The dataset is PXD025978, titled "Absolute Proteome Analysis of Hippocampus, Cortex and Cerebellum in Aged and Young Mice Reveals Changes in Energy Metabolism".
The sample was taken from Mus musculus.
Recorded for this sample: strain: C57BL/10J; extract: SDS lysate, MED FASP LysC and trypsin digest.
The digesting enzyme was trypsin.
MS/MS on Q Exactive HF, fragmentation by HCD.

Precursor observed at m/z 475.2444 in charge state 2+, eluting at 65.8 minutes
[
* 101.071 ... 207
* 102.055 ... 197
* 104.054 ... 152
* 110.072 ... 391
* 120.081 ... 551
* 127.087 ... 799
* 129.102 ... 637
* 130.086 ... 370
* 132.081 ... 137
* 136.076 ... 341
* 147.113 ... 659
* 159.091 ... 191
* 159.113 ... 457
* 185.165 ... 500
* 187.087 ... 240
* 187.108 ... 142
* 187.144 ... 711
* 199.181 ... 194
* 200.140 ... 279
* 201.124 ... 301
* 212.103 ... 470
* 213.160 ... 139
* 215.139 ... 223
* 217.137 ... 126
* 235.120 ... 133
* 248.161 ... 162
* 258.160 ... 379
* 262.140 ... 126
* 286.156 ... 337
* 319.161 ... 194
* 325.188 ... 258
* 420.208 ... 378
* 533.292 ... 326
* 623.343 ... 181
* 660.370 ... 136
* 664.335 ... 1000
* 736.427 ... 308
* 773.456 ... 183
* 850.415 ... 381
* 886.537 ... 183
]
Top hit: VWMLTGDK (confidence 0.99)
Formula: C43H68N10O12S
Monoisotopic mass: 948.4739 Da
Explained intensity: 39%
Bonds covered: 7 of 7
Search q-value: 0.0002
Protein match: Probable phospholipid-transporting ATPase IIA (Atp9a, O70228)
Protein positions: 673-680
Observed mass: 948.474 Da
Peak annotations: 104.054 (imm M), 129.102 (y1-H2O), 130.086 (y1-NH3), 147.113 (y1), 159.091 (imm W), 258.160 (a2), 262.140 (y2), 286.156 (b2), 319.161 (y3), 420.208 (y4), 533.292 (y5), 664.335 (y6), 850.415 (y7)